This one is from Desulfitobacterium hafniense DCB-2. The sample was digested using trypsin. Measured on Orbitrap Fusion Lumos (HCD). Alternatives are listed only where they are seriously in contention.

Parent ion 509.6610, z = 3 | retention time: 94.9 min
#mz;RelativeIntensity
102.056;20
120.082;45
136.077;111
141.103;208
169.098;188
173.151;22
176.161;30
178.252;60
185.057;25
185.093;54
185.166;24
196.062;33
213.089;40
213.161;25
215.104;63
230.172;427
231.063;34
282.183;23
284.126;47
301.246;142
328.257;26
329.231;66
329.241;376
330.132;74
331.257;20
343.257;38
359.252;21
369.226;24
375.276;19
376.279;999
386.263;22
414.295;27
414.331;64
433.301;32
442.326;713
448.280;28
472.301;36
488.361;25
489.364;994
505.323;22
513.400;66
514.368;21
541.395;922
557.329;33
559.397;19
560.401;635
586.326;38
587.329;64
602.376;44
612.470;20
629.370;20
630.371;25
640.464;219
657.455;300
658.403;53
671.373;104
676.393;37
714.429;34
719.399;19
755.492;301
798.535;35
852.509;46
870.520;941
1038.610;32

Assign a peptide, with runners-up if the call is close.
{"(tmt)-VIVVDDPALK(tmt)": 0.99}

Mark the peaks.
y1: 376.279
y2: 489.364
y3: 560.401
y4: 657.455
y4^2+: 329.231
b1: 329.241
b2: 442.326
b3: 541.395
b4: 640.464
b5: 755.492
b6: 870.520
b8: 1038.610
y1-17: 359.252
b6-18: 852.509
a1: 301.246
a2: 414.331
a3: 513.400
a4: 612.470
internal PA-28: 141.103
internal PA: 169.098
internal DP-28: 185.093
internal IV-28: 185.166
internal DP: 213.089
internal IV: 213.161
internal VD: 215.104
internal DD: 231.063
internal PAL: 282.183
internal DPA: 284.126
internal VDD: 330.132
intact tag: 230.172

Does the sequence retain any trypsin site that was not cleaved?
Missed sites: 0.

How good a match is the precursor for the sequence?
Expected m/z 509.6568; deviation +8.3 ppm.